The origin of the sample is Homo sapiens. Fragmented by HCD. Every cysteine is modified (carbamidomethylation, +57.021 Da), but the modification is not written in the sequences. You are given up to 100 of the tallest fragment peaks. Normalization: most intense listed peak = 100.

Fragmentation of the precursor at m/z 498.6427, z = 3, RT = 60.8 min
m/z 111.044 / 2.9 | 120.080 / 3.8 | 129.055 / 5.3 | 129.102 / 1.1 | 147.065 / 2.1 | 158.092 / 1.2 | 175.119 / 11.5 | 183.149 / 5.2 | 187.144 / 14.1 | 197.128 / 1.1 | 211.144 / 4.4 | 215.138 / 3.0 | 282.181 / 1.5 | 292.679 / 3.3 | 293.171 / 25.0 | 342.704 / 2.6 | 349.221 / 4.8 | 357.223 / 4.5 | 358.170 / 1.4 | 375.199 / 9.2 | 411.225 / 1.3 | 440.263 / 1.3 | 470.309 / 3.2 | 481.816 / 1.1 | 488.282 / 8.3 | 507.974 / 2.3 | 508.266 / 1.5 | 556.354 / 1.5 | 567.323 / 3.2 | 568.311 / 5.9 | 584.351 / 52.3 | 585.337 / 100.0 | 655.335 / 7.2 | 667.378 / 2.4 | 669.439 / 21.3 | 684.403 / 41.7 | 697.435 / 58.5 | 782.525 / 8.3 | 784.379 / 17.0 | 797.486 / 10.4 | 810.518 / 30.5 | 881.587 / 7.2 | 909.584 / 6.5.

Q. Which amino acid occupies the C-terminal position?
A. The residue is arginine (R).

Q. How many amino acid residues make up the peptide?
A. It has 13 residues.

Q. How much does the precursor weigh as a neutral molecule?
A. M = (m/z − 1.00728) × 3 = 1492.906 Da.

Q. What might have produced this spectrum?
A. RSIINIIVPLAER (confident)

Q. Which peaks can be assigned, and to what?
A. y1-NH3+ 158.09 | y1+ 175.12 | int(PL-CO) 183.15 | int(VP) 197.13 | int(PL) 211.14 | int(PLA) 282.18 | b5++ 292.68 | y5++ 293.17 | y6++ 342.70 | b6++ 349.22 | b3+ 357.22 | y3-NH3+ 358.17 | y3+ 375.20 | int(PLAE) 411.23 | b4+ 470.31 | y4+ 488.28 | a5+ 556.35 | b5-NH3+ 567.32 | y5-NH3+ 568.31 | b5+ 584.35 | y5+ 585.34 | y6-NH3+ 667.38 | a6+ 669.44 | y6+ 684.40 | b6+ 697.44 | a7+ 782.53 | y7+ 797.49 | b7+ 810.52 | a8+ 881.59 | b8+ 909.58

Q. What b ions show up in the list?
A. b3, b4, b5, b6, b7 and b8.